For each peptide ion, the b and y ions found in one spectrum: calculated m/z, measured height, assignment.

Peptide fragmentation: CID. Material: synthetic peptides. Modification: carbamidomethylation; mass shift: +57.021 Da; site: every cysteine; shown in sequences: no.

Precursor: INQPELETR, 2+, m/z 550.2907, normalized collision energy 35
[228.134,1100] <b2>
[276.167,900] <y2>
[356.193,2800] <b3>
[372.698,200] <y6^2+>
[405.209,700] <y3>
[436.727,1100] <y7^2+>
[493.749,900] <y8^2+>
[518.293,400] <y4>
[582.288,100] <b5>
[647.336,300] <y5>
[695.372,300] <b6>
[744.389,9999] <y6>
[824.415,400] <b7>
[872.447,2199] <y7>
[986.490,200] <y8>

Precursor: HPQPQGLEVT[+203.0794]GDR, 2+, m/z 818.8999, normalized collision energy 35
[235.119,600] <b2>
[363.178,300] <b3>
[444.222,200] <b8^2+>
[637.815,800] <y10^2+>
[651.294,200] <y4>
[701.844,800] <y11^2+>
[731.844,100] <b12^2+>
[750.363,4499] <y5>
[758.394,100] <b7>
[879.405,200] <y6>
[887.437,200] <b8>
[1049.511,200] <y8>
[1177.570,200] <y9>
[1274.622,9999] <y10>
[1402.681,2700] <y11>
[1462.681,400] <b12>
[1499.734,300] <y12>

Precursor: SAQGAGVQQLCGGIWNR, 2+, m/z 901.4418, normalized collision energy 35
[287.135,200] <b3>
[289.162,900] <y2>
[344.156,200] <b4>
[415.194,500] <b5>
[472.215,500] <b6>
[475.241,6498] <y3>
[488.245,200] <y8^2+>
[571.283,2199] <b7>
[588.325,1700] <y4>
[616.304,500] <y10^2+>
[645.347,2300] <y5>
[665.838,100] <y11^2+>
[694.349,600] <y12^2+>
[699.342,1999] <b8>
[702.368,7201] <y6>
[729.867,1100] <y13^2+>
[758.378,5297] <y14^2+>
[822.407,7499] <y15^2+>
[827.401,2500] <b9>
[857.926,1500] <y16^2+>
[862.399,9999] <y7>
[940.485,3798] <b10>
[975.483,5200] <y8>
[1100.515,4099] <b11>
[1103.542,6298] <y9>
[1157.537,1999] <b12>
[1214.558,2300] <b13>
[1231.600,9999] <y10>
[1327.642,6601] <b14>
[1330.668,1400] <y11>
[1387.690,7201] <y12>
[1458.727,600] <y13>
[1513.722,2099] <b15>
[1515.749,1999] <y14>
[1627.765,1500] <b16>

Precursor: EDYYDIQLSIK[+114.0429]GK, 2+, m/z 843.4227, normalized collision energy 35
[245.077,100] <b2>
[408.140,900] <b3>
[446.272,3999] <y3>
[500.811,200] <y8^2+>
[558.325,100] <y9^2+>
[559.356,2800] <y4>
[571.203,400] <b4>
[639.856,1000] <y10^2+>
[646.388,9999] <y5>
[686.230,1400] <b5>
[721.388,3300] <y11^2+>
[741.859,500] <b11^2+>
[759.472,7402] <y6>
[770.370,200] <b12^2+>
[778.901,600] <y12^2+>
[799.314,2800] <b6>
[887.531,9198] <y7>
[927.373,1500] <b7>
[1000.615,4399] <y8>
[1040.457,2800] <b8>
[1115.642,5600] <y9>
[1127.489,600] <b9>
[1240.573,300] <b10>
[1278.705,1800] <y10>
[1441.769,200] <y11>
[1482.711,1100] <b11>
[1539.733,200] <b12>

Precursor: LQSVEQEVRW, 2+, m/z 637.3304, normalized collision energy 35
[205.097,1034] <y1>
[242.150,2069] <b2>
[329.182,690] <b3>
[361.198,4655] <y2>
[428.250,345] <b4>
[460.267,1379] <y3>
[473.243,517] <y7^2+>
[516.759,1379] <y8^2+>
[535.285,9999] <b9^2+>
[557.293,2069] <b5>
[580.788,2759] <y9^2+>
[589.309,1551] <y4>
[685.352,517] <b6>
[717.368,1723] <y5>
[814.394,517] <b7>
[846.410,2585] <y6>
[913.463,1551] <b8>
[945.479,1034] <y7>
[1032.511,6552] <y8>
[1069.564,2585] <b9>
[1160.569,345] <y9>

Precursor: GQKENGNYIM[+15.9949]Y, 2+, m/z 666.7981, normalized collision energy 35
[279.138,200] <b5^2+>
[314.182,500] <b3>
[329.117,9501] <y2>
[442.201,3501] <y3>
[443.225,1999] <b4>
[446.201,300] <b8^2+>
[502.743,1100] <b9^2+>
[557.268,2800] <b5>
[574.258,400] <y9^2+>
[576.261,6000] <b10^2+>
[605.264,3200] <y4>
[614.289,900] <b6>
[638.287,300] <y10^2+>
[719.307,600] <y5>
[728.332,2900] <b7>
[776.328,1999] <y6>
[890.371,1600] <y7>
[891.396,3798] <b8>
[1004.480,9999] <b9>
[1019.414,1000] <y8>
[1147.509,2300] <y9>
[1151.515,600] <b10>

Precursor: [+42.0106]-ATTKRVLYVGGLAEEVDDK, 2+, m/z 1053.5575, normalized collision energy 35
[377.167,600] <y3>
[444.245,100] <b4>
[476.235,800] <y4>
[537.819,200] <b9^2+>
[566.280,100] <y11^2+>
[600.346,1000] <b5>
[605.278,1000] <y5>
[699.415,900] <b6>
[734.320,800] <y6>
[751.422,700] <b14^2+>
[753.888,200] <y14^2+>
[805.357,1000] <y7>
[812.499,2900] <b7>
[815.944,600] <b15^2+>
[831.938,300] <y15^2+>
[865.478,400] <b16^2+>
[895.986,300] <y16^2+>
[918.441,300] <y8>
[922.991,6801] <b17^2+>
[946.510,300] <y17^2+>
[975.562,3200] <b8>
[980.505,9999] <b18^2+>
[997.034,400] <y18^2+>
[1032.484,2800] <y10>
[1074.631,3701] <b9>
[1131.652,1999] <b10>
[1188.674,500] <b11>
[1294.616,1300] <y12>
[1301.758,1400] <b12>
[1372.795,1200] <b13>
[1407.700,300] <y13>
[1501.837,1300] <b14>
[1506.769,200] <y14>
[1630.880,1000] <b15>
[1729.948,700] <b16>
[1844.975,700] <b17>
[1960.002,100] <b18>